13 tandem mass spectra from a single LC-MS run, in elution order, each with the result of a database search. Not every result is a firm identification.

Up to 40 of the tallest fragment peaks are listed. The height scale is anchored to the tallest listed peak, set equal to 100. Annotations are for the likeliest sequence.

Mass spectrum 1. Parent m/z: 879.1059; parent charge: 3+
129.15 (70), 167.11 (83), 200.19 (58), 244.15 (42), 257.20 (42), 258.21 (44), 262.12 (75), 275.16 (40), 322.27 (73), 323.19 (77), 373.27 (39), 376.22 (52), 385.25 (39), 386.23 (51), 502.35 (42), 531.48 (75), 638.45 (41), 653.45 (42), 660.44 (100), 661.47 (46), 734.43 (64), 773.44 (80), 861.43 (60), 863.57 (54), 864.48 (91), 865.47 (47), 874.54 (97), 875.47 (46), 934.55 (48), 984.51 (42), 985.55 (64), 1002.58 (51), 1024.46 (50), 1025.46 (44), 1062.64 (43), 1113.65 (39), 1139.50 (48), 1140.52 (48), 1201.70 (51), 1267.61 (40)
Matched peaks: {"y5": 660.44, "y7": 874.54, "a1": 167.11, "y6": 773.44, "b2": 323.19, "y4": 531.48, "y1-H2O": 129.15, "b6": 734.43, "b7": 863.57, "y8": 1002.58, "y10": 1201.70, "b8": 934.55, "y7 13C": 875.47, "y5 13C": 661.47, "b9": 1062.64, "b11(2+)": 653.45, "y2-H2O": 257.20, "y2": 275.16, "y3-H2O": 385.25}
Possible peptides:
- H(cam)KIAQVEAQNEEAQQTIEQQQK (0.45)
- (cam)-HKIAQVEAQNEEAQQTIEQQQK (0.25)

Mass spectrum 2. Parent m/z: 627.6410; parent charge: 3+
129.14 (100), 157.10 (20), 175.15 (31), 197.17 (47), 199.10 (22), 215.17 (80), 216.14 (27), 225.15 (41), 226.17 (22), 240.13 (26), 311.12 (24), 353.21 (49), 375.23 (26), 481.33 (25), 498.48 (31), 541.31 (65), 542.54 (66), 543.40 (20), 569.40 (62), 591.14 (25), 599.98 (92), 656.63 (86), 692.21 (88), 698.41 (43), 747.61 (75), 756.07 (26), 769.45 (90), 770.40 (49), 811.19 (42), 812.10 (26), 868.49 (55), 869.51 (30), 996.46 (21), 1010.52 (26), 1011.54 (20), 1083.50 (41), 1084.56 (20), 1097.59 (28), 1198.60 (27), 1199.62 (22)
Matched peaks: {"y10(2+)": 599.98, "y6": 769.45, "y12(2+)": 692.21, "y11(2+)": 656.63, "a2": 215.17, "y9(2+)": 542.54, "y4": 569.40, "y7": 868.49, "y6 13C": 770.40, "b3-H2O": 353.21, "y5": 698.41, "y9": 1083.50, "b2-H2O": 225.15, "y1": 175.15, "y7 13C": 869.51, "y10": 1198.60, "y13(2+)": 756.07, "y3": 375.23, "b4-H2O": 481.33, "y10 13C": 1199.62, "y8": 996.46, "y9 13C": 1084.56, "y1-H2O": 157.10}
Possible peptides:
- ELQQALDSQVAEH(cam)AER (0.75)

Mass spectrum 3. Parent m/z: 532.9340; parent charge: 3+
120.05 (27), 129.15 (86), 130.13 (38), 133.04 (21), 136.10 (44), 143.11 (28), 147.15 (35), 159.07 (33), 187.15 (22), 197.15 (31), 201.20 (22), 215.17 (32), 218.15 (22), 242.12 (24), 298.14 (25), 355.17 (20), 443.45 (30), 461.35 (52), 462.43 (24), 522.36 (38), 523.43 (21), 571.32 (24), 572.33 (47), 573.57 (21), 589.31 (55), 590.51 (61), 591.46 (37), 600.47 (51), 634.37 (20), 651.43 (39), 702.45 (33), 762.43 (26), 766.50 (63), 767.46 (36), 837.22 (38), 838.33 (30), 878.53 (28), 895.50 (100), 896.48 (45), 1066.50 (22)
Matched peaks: {"b7": 895.50, "y1-H2O": 129.15, "b6": 766.50, "y5": 589.31, "y4": 461.35, "b7 13C": 896.48, "b5": 651.43, "b4": 522.36, "b6 13C": 767.46, "y1": 147.15, "y6": 702.45, "y5-H2O": 571.32, "y2-NH3": 201.20, "y2": 218.15, "b5-NH3": 634.37}
Possible peptides:
- IH(cam)TLEDELQNEAK (0.35)
- (cam)-IHTLEDELQNEAK (0.35)

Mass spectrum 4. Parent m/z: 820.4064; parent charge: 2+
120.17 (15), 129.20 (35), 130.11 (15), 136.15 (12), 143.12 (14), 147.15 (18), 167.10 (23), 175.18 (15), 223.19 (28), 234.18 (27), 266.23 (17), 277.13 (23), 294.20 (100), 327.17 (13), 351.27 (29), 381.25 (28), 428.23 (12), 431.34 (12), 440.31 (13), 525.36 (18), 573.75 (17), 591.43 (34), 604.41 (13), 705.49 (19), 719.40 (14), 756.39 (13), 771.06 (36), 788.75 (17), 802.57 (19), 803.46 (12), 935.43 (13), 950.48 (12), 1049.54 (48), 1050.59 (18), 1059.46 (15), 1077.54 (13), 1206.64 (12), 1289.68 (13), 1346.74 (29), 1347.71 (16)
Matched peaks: {"b2": 294.20, "b10": 1049.54, "y14(2+)": 771.06, "y1-H2O": 129.20, "y5": 591.43, "y13": 1346.74, "b3": 351.27, "y3": 381.25, "y2": 234.18, "y7-H2O or b8-H2O": 802.57, "y6": 705.49, "b10 13C": 1050.59, "b10(2+)": 525.36, "y1": 147.15, "a2": 266.23, "y13 13C": 1347.71, "F immonium": 120.17, "b7": 719.40, "b6": 604.41, "y12": 1289.68, "b9": 935.43}
Possible peptides:
- VH(cam)GPGVDTDNPLFSK (0.65)
- (cam)-VHGPGVDTDNPLFSK (0.05)

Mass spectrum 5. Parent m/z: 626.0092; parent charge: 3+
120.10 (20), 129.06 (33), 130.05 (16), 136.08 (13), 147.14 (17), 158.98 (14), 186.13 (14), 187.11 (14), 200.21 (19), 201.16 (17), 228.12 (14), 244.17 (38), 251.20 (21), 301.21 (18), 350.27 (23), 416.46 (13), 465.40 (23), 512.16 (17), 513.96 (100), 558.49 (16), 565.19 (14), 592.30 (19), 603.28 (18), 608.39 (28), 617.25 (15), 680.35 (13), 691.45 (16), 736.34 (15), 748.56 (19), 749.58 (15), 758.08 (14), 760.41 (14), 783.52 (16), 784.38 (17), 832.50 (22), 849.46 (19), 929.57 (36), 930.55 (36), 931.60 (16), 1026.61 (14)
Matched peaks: {"y10(2+)": 513.96, "y2": 244.17, "y9": 929.57, "y1-H2O": 129.06, "b3": 350.27, "y9(2+)": 465.40, "y8": 832.50, "b2": 251.20, "F immonium": 120.10, "b7": 748.56, "b5": 592.30, "b8": 849.46, "y1": 147.14, "b6": 691.45, "y10": 1026.61}
Possible peptides:
- LHVIEVGTPPAGNQAFPK via the M+1 peak (0.99)
Monoisotopic mass: 1874.0050 Da

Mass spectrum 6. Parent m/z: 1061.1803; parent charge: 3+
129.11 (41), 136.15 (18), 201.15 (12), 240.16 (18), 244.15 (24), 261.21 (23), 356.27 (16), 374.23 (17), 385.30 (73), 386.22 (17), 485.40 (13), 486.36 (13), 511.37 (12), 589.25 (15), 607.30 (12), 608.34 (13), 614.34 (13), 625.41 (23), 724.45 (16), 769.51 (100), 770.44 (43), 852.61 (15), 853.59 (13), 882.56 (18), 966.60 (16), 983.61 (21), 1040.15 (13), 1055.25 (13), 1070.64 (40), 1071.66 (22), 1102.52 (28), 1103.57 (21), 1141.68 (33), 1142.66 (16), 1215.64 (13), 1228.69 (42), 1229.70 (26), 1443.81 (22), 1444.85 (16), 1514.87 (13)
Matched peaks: {"y1-H2O or b2(2+)": 129.11, "b9": 1102.52, "y2-NH3": 244.15, "y5": 625.41, "y2": 261.21, "y16(2+)": 983.61, "b9 13C": 1103.57, "b2-NH3": 240.16, "y3": 374.23, "y6": 724.45, "b3": 356.27, "y8": 966.60, "y7": 852.61, "y17(2+)": 1040.15, "y5-NH3 or b10(2+)": 608.34, "precursor-H2O(3+)": 1055.25, "b5": 614.34, "b4": 485.40, "b10": 1215.64, "y4": 511.37}
Possible peptides:
- KQVEEQC(cam)AELEDQLQEEQNKVNHLNK via the M+1 peak (0.99)
Monoisotopic mass: 3179.5153 Da

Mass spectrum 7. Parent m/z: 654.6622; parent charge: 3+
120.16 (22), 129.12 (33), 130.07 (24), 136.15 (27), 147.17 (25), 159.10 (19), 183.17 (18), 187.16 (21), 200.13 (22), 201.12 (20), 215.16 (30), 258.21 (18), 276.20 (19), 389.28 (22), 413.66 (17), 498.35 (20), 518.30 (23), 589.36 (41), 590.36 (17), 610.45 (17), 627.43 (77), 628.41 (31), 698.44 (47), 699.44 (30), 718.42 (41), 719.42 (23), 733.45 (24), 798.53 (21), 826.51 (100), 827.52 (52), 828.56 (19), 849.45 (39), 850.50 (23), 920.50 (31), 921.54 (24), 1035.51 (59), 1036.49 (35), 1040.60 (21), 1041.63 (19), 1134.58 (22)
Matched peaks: {"b7": 826.51, "b5": 627.43, "y9": 1035.51, "b7 13C": 827.52, "b6": 698.44, "y6": 718.42, "y5": 589.36, "y7": 849.45, "y9 13C": 1036.49, "b5 13C": 628.41, "y8": 920.50, "y1": 147.17, "y7 13C": 850.50, "y4": 518.30, "y6 13C": 719.42, "y3": 389.28, "y10": 1134.58, "a7": 798.53, "b9": 1040.60, "b4": 498.35, "y2": 276.20, "y2-H2O": 258.21, "b7(2+)": 413.66, "y5 13C": 590.36, "b5-NH3": 610.45}
Possible peptides:
- VRELEAQVDAMEAELEK via the M+2 peak (0.99)
Monoisotopic mass: 1958.9619 Da

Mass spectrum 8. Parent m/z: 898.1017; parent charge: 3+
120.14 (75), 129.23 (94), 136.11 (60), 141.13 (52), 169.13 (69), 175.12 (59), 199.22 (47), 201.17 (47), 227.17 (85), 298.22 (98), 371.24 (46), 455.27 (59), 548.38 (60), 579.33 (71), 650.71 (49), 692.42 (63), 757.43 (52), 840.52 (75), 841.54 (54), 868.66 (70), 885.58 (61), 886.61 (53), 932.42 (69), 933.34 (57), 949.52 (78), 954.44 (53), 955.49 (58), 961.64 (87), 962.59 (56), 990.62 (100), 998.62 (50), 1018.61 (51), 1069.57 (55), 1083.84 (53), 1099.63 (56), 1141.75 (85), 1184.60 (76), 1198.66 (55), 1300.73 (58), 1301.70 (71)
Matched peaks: {"y16(2+)": 990.62, "b3": 298.22, "y9": 1184.60, "b2": 169.13, "Y immonium": 136.11, "y4": 548.38, "y1": 175.12, "y8": 1069.57, "y7": 954.44, "y18(2+)": 1083.84, "a2": 141.13}
Possible peptides:
- APEIDSVVQQQQALDDKYDELMR via the M+1 peak (0.90)
Monoisotopic mass: 2690.2858 Da

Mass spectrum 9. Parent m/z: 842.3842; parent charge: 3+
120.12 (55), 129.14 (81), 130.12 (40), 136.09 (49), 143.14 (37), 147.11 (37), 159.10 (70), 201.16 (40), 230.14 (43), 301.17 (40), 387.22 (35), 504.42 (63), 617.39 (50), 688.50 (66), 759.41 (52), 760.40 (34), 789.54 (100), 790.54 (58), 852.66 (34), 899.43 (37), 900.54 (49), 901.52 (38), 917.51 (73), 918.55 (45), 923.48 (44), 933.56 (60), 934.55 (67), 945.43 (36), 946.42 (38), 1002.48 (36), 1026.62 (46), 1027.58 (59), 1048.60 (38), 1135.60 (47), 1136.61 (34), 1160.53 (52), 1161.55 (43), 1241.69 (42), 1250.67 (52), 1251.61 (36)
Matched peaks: {"y7": 789.54, "y1-H2O": 129.14, "y8": 917.51, "W immonium": 159.10, "y6": 688.50, "y4": 504.42, "y7 13C": 790.54, "b10": 1160.53, "b6": 759.41, "y11": 1250.67, "y5": 617.39, "y10": 1135.60, "b10 13C": 1161.55, "y9": 1048.60, "y1": 147.11, "b8": 1002.48, "b7": 945.43, "y11 13C": 1251.61, "y10 13C": 1136.61}
Possible peptides:
- KPEC(cam)DEWGTGLDSMQTALDLEK via the M+2 peak (0.99)
Monoisotopic mass: 2522.1305 Da

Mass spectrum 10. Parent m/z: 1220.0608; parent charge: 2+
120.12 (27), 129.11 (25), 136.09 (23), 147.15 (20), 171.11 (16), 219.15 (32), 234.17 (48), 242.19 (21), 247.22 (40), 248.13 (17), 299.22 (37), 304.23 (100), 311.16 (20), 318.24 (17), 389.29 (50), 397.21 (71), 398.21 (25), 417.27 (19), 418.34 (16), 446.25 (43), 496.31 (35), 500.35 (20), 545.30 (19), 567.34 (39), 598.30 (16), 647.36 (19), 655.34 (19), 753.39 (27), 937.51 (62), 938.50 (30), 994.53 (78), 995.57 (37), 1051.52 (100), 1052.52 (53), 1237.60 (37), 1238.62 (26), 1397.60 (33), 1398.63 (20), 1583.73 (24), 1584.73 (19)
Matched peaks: {"y11": 1051.52, "b3": 304.23, "y10": 994.53, "y3": 397.21, "y9": 937.51, "y11 13C": 1052.52, "a4": 389.29, "y2": 234.17, "b2": 247.22, "y5": 567.34, "y12": 1237.60, "y10 13C": 995.57, "y4": 496.31, "y13": 1397.60, "a2": 219.15, "y9 13C": 938.50, "y7": 753.39, "F immonium": 120.12, "y12 13C": 1238.62, "y1-H2O": 129.11, "y3 13C": 398.21, "y15": 1583.73, "Y immonium": 136.09, "y1": 147.15, "y13 13C": 1398.63, "b5": 545.30, "y15 13C": 1584.73, "b4": 417.27}
Possible peptides:
- VFGLQFYGEC(cam)WGGPSGEAVYSK via the M+1 peak (0.99)
Monoisotopic mass: 2437.1049 Da

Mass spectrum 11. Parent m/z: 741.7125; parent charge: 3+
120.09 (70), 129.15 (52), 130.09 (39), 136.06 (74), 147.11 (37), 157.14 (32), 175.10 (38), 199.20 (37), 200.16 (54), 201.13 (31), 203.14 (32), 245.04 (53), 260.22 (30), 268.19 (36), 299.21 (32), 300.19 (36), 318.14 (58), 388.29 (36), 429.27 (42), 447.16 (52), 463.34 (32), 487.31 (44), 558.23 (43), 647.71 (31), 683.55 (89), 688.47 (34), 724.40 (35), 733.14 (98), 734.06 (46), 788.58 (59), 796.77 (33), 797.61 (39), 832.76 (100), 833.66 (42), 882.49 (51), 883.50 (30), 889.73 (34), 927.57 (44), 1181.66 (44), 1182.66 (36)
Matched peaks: {"y16(2+)": 832.76, "y14(2+)": 733.14, "y13(2+)": 683.55, "b3": 318.14, "b4": 447.16, "y1-H2O": 129.15, "y8": 882.49, "y11": 1181.66, "y5": 487.31, "a2": 175.10, "y1": 147.11, "y4": 388.29, "y11 13C": 1182.66, "y7": 688.47, "y15(2+)": 796.77, "b2": 203.14, "y12(2+)": 647.71, "y2": 260.22, "y8 13C": 883.50}
Possible peptides:
- SDDELAQVAIDALH(cam)NSVGALK (0.90)
Monoisotopic mass: 2222.1179 Da
Precursor mass error: -1.0 ppm

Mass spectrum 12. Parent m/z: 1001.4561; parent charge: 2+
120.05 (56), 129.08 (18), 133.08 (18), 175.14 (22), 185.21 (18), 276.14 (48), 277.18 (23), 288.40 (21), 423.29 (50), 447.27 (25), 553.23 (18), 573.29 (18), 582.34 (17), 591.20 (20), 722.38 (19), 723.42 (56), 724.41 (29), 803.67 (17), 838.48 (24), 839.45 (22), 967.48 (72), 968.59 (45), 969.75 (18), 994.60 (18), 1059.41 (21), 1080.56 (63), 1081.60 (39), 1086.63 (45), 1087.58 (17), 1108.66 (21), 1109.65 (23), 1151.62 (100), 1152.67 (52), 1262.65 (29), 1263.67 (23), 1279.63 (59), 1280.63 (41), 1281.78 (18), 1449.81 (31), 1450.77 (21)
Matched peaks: {"y10": 1151.62, "y8": 967.48, "y9": 1080.56, "y11": 1279.63, "F immonium": 120.05, "y6": 723.42, "y10 13C": 1152.67, "b3": 423.29, "b2": 276.14, "y8 13C": 968.59, "y11 13C": 1280.63, "y9 13C": 1081.60, "y13": 1449.81, "y6 13C": 724.41, "y11-NH3": 1262.65, "y4": 447.27, "y7": 838.48, "y11-NH3 13C": 1263.67, "y1": 175.14, "y13 13C": 1450.77, "b5-H2O": 591.20, "b6": 722.38, "a1": 133.08}
Possible peptides:
- C(cam)DFEGLQAIEDYLQSGR via the M+1 peak (0.99)
Monoisotopic mass: 1999.8946 Da

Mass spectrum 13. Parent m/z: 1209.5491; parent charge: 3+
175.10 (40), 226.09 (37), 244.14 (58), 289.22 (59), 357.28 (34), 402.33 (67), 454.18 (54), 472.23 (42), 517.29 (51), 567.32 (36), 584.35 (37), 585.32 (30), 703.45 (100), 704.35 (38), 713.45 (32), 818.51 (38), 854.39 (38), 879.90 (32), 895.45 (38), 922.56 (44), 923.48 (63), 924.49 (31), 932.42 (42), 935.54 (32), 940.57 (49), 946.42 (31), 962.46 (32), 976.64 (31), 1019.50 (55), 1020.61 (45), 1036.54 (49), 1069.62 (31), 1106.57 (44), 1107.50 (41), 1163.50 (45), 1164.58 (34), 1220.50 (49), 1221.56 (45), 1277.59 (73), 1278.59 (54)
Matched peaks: {"y5": 703.45, "y12": 1277.59, "y3": 402.33, "y2": 289.22, "b2": 244.14, "y8": 1019.50, "y12 13C": 1278.59, "y4": 517.29, "b8": 940.57, "y11": 1220.50, "y8 13C": 1020.61, "y11 13C": 1221.56, "y10": 1163.50, "y9": 1106.57, "b8-H2O": 922.56, "y7": 932.42, "b4": 472.23, "y1": 175.10, "y5 13C": 704.35, "y6": 818.51, "b2-H2O": 226.09, "b5-H2O": 567.32, "y10 13C": 1164.58, "b3": 357.28, "b6": 713.45}
Possible peptides:
- ENIDLQNIIDKVQTEFQC(cam)C(cam)GGGSSNDWDINR via the M+1 peak (0.98)
Monoisotopic mass: 3624.6209 Da

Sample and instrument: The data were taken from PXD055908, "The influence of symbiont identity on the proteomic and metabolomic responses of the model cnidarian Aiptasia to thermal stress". Species: Exaiptasia diaphana. Experimental condition: material: host tissue fraction (symbionts removed). Digestion enzyme: trypsin. The instrument was Orbitrap Fusion Lumos, and the fragmentation method was HCD. MS2 resolution: low (0.5 m/z tolerance).